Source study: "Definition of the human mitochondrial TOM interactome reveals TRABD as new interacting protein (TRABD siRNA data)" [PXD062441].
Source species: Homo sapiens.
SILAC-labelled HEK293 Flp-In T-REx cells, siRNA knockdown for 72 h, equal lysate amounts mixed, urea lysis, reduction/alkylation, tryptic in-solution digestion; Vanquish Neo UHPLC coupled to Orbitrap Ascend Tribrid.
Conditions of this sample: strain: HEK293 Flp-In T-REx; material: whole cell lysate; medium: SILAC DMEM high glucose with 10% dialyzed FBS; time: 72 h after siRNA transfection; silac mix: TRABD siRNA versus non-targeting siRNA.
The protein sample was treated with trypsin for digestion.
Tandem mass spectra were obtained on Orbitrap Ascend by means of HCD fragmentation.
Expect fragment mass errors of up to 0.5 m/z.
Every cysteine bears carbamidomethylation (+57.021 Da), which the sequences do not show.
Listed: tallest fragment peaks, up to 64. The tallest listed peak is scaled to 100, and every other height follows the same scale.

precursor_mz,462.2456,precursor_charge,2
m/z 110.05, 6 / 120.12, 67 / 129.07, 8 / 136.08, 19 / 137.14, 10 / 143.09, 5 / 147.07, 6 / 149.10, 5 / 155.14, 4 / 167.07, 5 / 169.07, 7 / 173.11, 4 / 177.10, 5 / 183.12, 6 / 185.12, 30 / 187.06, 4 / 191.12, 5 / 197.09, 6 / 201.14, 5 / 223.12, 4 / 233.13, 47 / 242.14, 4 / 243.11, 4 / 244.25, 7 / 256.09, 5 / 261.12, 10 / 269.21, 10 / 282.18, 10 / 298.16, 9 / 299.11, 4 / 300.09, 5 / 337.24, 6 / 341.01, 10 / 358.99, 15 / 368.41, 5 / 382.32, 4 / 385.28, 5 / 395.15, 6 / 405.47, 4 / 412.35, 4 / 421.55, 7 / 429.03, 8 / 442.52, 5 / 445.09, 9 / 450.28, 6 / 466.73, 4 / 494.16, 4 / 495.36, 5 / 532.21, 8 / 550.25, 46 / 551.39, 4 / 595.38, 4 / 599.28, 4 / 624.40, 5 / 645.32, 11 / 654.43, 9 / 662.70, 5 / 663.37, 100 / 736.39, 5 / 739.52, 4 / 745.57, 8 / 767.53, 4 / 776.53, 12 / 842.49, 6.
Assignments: 185.12 (y1 +R[+10.0083]), 300.09 (y2 +D), 550.25 (y4 +SY), 663.37 (y5 +I), 776.53 (y6 +L), 261.12 (b2 +FL), 624.40 (b5 +ISY), 739.52 (b6 +D), 167.07 (y1-H2O), 282.18 (y2-H2O), 532.21 (y4-H2O), 645.32 (y5-H2O), 233.13 (a2), 136.08 (imm(Y)), 551.39 (y4 M+1)
Top candidate: FLISYDR[+10.0083] - confident
Modified residues: a heavy SILAC label on R7; Calculated monoisotopic mass: 922.4788 Da; Precursor mass error: -2.3 ppm; Explained intensity: 48%; Backbone bonds with an ion: 5 of 6; Taxon: Homo sapiens; Neutral mass: 922.477 Da; Order not fixed by the main ion series: S4-Y5